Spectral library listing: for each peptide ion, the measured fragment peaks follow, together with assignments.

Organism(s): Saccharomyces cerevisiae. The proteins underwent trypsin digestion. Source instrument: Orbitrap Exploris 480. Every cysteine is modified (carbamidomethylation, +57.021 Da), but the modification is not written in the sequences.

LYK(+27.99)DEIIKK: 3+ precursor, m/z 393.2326
<peak mz="102.055" i="2458"/> = Imm-E
<peak mz="110.071" i="2610"/>
<peak mz="112.076" i="3716"/>
<peak mz="129.102" i="6582"/> = y1-H2O
<peak mz="130.086" i="1556"/> = y1-NH3
<peak mz="131.081" i="1583"/>
<peak mz="136.076" i="10000"/> = Imm-Y
<peak mz="147.113" i="2639"/> = y1
<peak mz="159.077" i="1095"/>
<peak mz="175.119" i="1766"/>
<peak mz="193.097" i="687"/>
<peak mz="209.103" i="2253"/>
<peak mz="242.186" i="778"/>
<peak mz="249.160" i="1851"/> = a2
<peak mz="257.196" i="731"/> = y2-H2O
<peak mz="272.127" i="1611"/>
<peak mz="272.171" i="2896"/>
<peak mz="275.208" i="2069"/> = y2
<peak mz="277.155" i="712"/> = b2
<peak mz="318.202" i="1004"/>
<peak mz="320.160" i="1184"/>
<peak mz="332.936" i="714"/>
<peak mz="350.947" i="3083"/>
<peak mz="358.160" i="1202"/> = internal-DEI
<peak mz="374.946" i="2742"/>
<peak mz="385.256" i="1315"/>
<peak mz="388.292" i="1373"/> = y3
<peak mz="401.167" i="1384"/> = internal-K(+27.99)DE
<peak mz="451.272" i="1592"/> = y7(2+)
<peak mz="496.324" i="2800"/>
<peak mz="498.334" i="1683"/>
<peak mz="501.376" i="801"/> = y4
<peak mz="514.251" i="790"/> = internal-K(+27.99)DEI
<peak mz="532.805" i="1724"/> = y8(2+)
<peak mz="564.230" i="845"/> = internal-YK(+27.99)DE
<peak mz="627.423" i="2625"/>
<peak mz="630.421" i="735"/> = y5
<peak mz="635.399" i="1107"/>
<peak mz="745.443" i="2905"/> = y6
<peak mz="901.537" i="1349"/> = y7
Conf.: 90%